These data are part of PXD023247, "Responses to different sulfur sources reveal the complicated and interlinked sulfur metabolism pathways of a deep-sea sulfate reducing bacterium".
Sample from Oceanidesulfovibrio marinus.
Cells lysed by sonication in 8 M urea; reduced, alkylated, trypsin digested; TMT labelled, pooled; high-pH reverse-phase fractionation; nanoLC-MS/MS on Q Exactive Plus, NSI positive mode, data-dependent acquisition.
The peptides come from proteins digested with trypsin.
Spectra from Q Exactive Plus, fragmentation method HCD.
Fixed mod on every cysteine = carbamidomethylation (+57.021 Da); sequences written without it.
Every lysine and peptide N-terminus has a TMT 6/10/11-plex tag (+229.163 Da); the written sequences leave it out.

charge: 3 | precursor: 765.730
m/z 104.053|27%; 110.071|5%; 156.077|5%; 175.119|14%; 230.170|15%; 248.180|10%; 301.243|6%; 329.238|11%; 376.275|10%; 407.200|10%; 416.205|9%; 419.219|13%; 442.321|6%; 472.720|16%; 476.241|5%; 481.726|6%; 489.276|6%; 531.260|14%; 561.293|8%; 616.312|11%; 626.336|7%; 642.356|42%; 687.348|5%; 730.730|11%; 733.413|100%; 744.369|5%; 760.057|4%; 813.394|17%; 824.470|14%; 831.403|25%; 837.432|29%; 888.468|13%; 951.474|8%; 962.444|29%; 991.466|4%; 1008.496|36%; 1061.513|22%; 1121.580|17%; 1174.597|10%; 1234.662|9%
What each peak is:
175.119 → y1 +R
489.276 → y4 +TNV
626.336 → y5 +H
837.432 → y7 +PN
419.219 → y7++
951.474 → y8 +N
476.241 → y8++
1008.496 → y9 +G
1121.580 → y10 +L
561.293 → y10++
1234.662 → y11 +L
616.312 → b4
687.348 → b5 +A
744.369 → b6 +G
831.403 → b7 +S
962.444 → b8 +M
1061.513 → b9 +V
1174.597 → b10 +L
991.466 → y9-NH3
813.394 → b7-H2O
760.057 → precursor-NH3+++
104.053 → immonium M
110.071 → immonium H
230.170 → cleaved tag
Candidate: N(deam)GVDAGSMVLLGNPNHTNVR [fairly high, 95%]
Modified residues: deamidation on N1
Theoretical neutral mass: 2294.1640 Da
Bonds covered: 13 of 19
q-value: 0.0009